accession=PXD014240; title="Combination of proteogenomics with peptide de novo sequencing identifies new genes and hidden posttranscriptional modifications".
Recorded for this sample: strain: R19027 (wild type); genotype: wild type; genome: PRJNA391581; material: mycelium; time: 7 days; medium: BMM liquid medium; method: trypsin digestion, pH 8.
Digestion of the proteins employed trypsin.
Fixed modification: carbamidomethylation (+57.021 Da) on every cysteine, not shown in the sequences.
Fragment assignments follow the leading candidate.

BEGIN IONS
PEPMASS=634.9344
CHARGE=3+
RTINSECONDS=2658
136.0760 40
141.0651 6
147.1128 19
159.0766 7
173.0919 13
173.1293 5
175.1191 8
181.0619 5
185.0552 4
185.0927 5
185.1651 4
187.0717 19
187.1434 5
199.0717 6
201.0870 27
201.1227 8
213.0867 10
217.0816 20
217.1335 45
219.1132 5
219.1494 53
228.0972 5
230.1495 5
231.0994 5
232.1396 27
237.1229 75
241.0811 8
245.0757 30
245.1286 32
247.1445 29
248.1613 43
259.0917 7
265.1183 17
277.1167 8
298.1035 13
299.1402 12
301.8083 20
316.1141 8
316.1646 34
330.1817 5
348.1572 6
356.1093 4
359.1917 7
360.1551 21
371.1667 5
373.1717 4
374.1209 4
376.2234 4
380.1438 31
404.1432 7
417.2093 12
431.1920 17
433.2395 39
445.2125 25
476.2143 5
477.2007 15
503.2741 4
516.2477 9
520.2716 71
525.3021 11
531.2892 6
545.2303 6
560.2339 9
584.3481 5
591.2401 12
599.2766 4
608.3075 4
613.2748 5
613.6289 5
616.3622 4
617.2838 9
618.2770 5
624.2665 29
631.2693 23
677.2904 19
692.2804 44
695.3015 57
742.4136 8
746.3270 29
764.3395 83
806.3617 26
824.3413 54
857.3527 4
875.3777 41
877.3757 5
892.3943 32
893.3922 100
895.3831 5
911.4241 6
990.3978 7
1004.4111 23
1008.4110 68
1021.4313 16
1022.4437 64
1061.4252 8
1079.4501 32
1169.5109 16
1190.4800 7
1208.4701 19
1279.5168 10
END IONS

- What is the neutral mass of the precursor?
  1901.781 Da, which is the difference m/z − 1.00728 multiplied by 3.

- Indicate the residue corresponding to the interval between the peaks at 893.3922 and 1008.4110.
  The separation is 115.0188, consistent with aspartate (D) at residue mass 115.0269.

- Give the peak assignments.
  147.1128 → y1+ +K
248.1613 → y2+ +T
376.2234 → y3+ +Q
433.2395 → y4+ +G
520.2716 → y5+ +S
764.3395 → y7+ +ED
893.3922 → y8+ +E
1008.4110 → y9+ +D
1079.4501 → y10+ +A
1208.4701 → y11+ +E
1279.5168 → y12+ +A
265.1183 → b2+ +TY
380.1438 → b3+ +D
477.2007 → b4+ +P
624.2665 → b5+ +F
695.3015 → b6+ +A
824.3413 → b7+ +E
895.3831 → b8+ +A
230.1495 → y2-H2O+
359.1917 → y3-NH3+
617.2838 → y6-H2O+
618.2770 → y6-NH3+
746.3270 → y7-H2O+
875.3777 → y8-H2O+
990.3978 → y9-H2O+
1061.4252 → y10-H2O+
1190.4800 → y11-H2O+
631.2693 → y12-H2O++
677.2904 → b6-H2O+
877.3757 → b8-H2O+
237.1229 → a2+
159.0766 → int(AD-CO)
173.0919 → int(AE-CO)
185.0927 → int(DP-CO)
187.0717 → int(AD)
201.0870 → int(AE)
213.0867 → int(DP)
217.0816 → int(DE-CO)
217.1335 → int(PF-CO)
219.1132 → int(FA)
231.0994 → int(EE-CO)
241.0811 → int(EE-H2O)
245.0757 → int(DE)
245.1286 → int(PF)
259.0917 → int(EE)
298.1035 → int(EAD-H2O)
316.1141 → int(EAD)
316.1646 → int(PFA)
348.1572 → int(FAE)
356.1093 → int(DEE-H2O)
360.1551 → int(DPF)
374.1209 → int(DEE)
431.1920 → int(DPFA)
516.2477 → int(PFAEA)
136.0760 → immonium Y

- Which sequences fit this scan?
  - TYDPFAEADEEDSGQTK 0.99

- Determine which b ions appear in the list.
  b2, b3, b4, b5, b6, b7 and b8.

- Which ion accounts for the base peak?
  m/z 893.3922: y8+, the last 8 residues (EEDSGQTK), charge 1+.

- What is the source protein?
  SUI1 domain-containing protein (SMACR_05425, A0A8S8ZEB6), residues 118 to 134.